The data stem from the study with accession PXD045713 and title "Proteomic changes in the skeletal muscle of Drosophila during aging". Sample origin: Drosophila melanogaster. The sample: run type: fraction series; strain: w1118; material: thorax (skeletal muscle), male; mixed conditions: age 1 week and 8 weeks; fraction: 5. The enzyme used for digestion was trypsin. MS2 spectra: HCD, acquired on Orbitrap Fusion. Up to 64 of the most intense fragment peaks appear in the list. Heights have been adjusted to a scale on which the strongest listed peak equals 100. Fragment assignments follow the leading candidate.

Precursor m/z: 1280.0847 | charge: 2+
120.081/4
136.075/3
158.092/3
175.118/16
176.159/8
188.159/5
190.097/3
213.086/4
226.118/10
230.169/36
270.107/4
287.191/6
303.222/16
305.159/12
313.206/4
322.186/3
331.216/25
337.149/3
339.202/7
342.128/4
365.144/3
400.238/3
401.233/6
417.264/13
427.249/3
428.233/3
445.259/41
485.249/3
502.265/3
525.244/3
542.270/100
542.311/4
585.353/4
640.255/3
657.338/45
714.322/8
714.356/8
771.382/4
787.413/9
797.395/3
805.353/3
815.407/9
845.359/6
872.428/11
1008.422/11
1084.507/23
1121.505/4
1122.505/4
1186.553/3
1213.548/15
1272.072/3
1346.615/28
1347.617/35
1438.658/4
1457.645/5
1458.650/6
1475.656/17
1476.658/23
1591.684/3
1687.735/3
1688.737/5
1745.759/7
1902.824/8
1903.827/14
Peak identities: y1 +R = 175.118 | y2 +F = 322.186 | y3 +Y = 485.249 | y4 +G = 542.270 | y6 +GD = 714.322 | y7 +M = 845.359 | y8 +Y = 1008.422 | y9 +I = 1121.505 | y11 +PQ = 1346.615 | y12 +E = 1475.656 | y14 +PD = 1687.735 | y17 +GTG = 1902.824 | b1 +[TMT6plex]-T = 331.216 | b2 +N = 445.259 | b3 +P = 542.311 | b4 +D = 657.338 | b5 +G = 714.356 | b6 +T = 815.407 | b7 +G = 872.428 | b9 +PD = 1084.507 | b10 +E = 1213.548 | b12 +PQ = 1438.658 | y1-NH3 = 158.092 | y2-NH3 = 305.159 | y4-NH3 = 525.244 | y12-H2O = 1457.645 | b2-H2O = 427.249 | b2-NH3 = 428.233 | b6-H2O = 797.395 | a1 = 303.222 | a2 = 417.264 | a6 = 787.413 | internal-PD = 213.086 | internal-PQ = 226.118 | internal-PDG = 270.107 | internal-PQI = 339.202 | internal-PDE = 342.128 | internal-PQIY = 502.265 | imm(F) = 120.081 | imm(Y) = 136.075 | intact tag = 230.169 | y9 iso1 = 1122.505 | y11 iso1 = 1347.617 | y12-H2O iso1 = 1458.650 | y12 iso1 = 1476.658 | y14 iso1 = 1688.737 | y17 iso1 = 1903.827
Top candidate: [TMT6plex]-TNPDGTGPDEPQIYMGDGYFR
Confidence in the match: secure
Modifications: a TMT 6/10/11-plex tag on the N-terminus | Molecular formula: C109[13C]4H164N27[15N]O38S | Bond coverage: 17 of 20 | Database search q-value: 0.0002 | Protein: Uncharacterized protein (CG32194, A8JNV2) | Protein's organism: Drosophila melanogaster